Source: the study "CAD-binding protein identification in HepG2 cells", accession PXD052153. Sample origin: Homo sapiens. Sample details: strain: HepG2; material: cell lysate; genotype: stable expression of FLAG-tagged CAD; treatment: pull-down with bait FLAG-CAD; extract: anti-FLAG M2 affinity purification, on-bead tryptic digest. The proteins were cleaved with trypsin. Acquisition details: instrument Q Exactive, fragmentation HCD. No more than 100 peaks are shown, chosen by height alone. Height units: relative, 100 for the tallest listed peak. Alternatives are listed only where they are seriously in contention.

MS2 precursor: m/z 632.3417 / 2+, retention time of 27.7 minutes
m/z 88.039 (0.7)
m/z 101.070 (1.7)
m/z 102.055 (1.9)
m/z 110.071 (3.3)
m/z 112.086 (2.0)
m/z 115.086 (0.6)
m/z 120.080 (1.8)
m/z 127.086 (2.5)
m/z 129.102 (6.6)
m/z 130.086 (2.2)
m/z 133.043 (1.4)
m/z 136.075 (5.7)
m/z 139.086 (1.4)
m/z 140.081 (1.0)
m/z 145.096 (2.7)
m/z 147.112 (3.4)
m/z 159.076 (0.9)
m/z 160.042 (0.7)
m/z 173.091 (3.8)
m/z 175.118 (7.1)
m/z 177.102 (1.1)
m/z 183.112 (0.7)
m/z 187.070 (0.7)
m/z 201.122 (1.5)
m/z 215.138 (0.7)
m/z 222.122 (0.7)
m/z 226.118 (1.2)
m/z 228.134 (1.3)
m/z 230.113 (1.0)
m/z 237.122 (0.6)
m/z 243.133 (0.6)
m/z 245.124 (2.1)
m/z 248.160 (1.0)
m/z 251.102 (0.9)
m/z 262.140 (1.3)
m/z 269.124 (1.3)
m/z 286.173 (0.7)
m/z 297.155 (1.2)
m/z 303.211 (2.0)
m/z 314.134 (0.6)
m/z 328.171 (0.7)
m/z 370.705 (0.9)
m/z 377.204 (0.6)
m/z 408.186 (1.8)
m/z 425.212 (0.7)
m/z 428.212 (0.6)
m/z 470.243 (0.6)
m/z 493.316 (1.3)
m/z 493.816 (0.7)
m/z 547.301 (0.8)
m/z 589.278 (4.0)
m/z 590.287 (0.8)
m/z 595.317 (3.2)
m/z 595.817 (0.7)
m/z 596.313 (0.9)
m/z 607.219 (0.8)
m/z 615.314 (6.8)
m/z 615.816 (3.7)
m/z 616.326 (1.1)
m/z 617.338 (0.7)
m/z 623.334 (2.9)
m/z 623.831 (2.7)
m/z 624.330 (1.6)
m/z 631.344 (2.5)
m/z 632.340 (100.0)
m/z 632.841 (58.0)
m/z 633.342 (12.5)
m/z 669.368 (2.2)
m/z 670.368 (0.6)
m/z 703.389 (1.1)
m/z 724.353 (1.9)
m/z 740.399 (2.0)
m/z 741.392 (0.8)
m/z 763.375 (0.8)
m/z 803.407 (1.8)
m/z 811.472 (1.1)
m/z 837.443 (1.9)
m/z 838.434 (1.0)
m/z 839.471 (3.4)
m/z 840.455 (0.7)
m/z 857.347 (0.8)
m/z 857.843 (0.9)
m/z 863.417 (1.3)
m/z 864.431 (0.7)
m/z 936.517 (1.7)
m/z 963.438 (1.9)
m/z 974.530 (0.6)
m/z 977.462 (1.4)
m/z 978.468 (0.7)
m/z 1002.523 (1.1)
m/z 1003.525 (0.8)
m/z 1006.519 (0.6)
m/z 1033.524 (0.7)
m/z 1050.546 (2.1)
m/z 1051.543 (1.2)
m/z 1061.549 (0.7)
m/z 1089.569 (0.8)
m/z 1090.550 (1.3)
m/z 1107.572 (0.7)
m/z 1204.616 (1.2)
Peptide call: (cam)-RNVIEAVYSR - 0.65; or something unlisted - 0.35
Neutral mass: 1262.669 Da
What each peak is: {"175.118": "y1+", "425.212": "y3+", "595.317": "y5+", "724.353": "y6+", "837.443": "y7+", "936.517": "y8+", "1050.546": "y9+", "328.171": "b2+", "669.368": "b5+", "740.399": "b6+", "370.705": "b6++", "839.471": "b7+", "1002.523": "b8+", "1089.569": "b9+", "245.124": "y2-NH3+", "408.186": "y3-NH3+", "1033.524": "y9-NH3+", "811.472": "a7+", "623.334": "precursor-H2O++", "632.340": "precursor++", "102.055": "imm(E)", "112.086": "imm(R-NH3)", "136.075": "imm(Y)", "623.831": "precursor-H2O++ M+1", "624.330": "precursor-H2O++ M+2", "632.841": "precursor++ M+1", "633.342": "precursor++ M+2", "670.368": "b5+ M+1", "1003.525": "b8+ M+1", "1051.543": "y9+ M+1"}